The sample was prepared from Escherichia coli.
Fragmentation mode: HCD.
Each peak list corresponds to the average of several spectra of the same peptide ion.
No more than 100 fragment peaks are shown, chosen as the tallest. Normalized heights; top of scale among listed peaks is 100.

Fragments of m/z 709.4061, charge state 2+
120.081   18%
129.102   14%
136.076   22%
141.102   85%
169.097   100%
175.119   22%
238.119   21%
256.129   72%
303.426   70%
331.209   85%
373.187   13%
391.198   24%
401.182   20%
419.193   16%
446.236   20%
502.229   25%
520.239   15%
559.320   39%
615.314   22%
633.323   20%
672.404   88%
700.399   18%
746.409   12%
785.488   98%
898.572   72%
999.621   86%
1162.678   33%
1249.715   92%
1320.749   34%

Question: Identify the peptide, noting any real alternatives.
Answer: PASYTLILIDGVR
Estimated probability: 0.99
Competing matches: none in contention

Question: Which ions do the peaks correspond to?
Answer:
169.10  b2
785.49  y7
1249.72  y11
672.40  y6
999.62  y9
141.10  a2
331.21  y3
898.57  y8
256.13  b3
559.32  y5
1320.75  y12
1162.68  y10
502.23  b5-H2O
391.20  a4
175.12  y1
615.31  b6-H2O
136.08  immonium Y
238.12  b3-H2O
401.18  b4-H2O
446.24  y4
633.32  b6
700.40  precursor-H2O 2+
419.19  b4
520.24  b5
746.41  b7

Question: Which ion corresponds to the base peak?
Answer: The ion observed at m/z 169.097 is b2. It represents the first 2 residues (PA), charge 1+.